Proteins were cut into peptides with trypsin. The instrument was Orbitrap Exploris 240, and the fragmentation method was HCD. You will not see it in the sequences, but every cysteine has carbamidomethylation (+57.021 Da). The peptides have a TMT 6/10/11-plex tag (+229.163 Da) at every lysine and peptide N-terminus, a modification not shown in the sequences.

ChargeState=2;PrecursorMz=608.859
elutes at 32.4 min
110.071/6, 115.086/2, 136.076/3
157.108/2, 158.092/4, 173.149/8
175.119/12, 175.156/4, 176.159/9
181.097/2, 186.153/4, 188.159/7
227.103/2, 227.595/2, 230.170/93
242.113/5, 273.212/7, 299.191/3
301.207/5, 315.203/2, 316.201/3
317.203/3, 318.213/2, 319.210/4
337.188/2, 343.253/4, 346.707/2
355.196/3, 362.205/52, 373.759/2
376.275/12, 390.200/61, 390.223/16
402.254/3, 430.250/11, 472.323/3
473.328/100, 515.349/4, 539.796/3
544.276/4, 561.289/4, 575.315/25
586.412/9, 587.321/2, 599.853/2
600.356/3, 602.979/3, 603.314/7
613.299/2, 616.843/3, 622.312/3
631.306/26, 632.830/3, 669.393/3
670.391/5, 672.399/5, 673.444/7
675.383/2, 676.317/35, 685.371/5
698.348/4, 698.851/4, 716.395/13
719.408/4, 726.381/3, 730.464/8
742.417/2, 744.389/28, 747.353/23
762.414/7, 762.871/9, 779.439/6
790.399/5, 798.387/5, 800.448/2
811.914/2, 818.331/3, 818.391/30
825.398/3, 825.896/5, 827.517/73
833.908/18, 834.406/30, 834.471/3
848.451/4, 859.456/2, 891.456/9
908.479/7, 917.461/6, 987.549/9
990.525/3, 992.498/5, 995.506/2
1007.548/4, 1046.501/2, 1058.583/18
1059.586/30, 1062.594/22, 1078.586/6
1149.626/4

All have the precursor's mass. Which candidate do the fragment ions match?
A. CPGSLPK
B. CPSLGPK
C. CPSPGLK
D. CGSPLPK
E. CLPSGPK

Pick A, CPGSLPK.

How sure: 99%
Peak assignments:
- 473.33: y2
- 230.17: whole tag
- 827.52: y6
- 390.20: b1
- 362.21: a1
- 744.39: b5
- 631.31: b4
- 716.40: a5
- 376.28: y1
- 586.41: y3
- 730.46: y5
- 673.44: y4
- 603.31: a4
- 242.11: internal PGS
- 544.28: b3
- 600.36: prec-H2O^2+ M+1
- 726.38: b5-H2O
- 355.20: internal PGSL
- 599.85: prec-H2O^2+
- 613.30: b4-H2O
Further peaks fit a co-eluting peptide: AEMDAAVESCKR, 3+, precursor 608.98. Ions: y1 175.12, b2 430.25, b3 561.29, b4 676.32, b5 747.35, y4 779.44, b6 818.39, y5 908.48, b7 917.46, y6 1007.55, b8 1046.50, y7 1078.59, y8 1149.63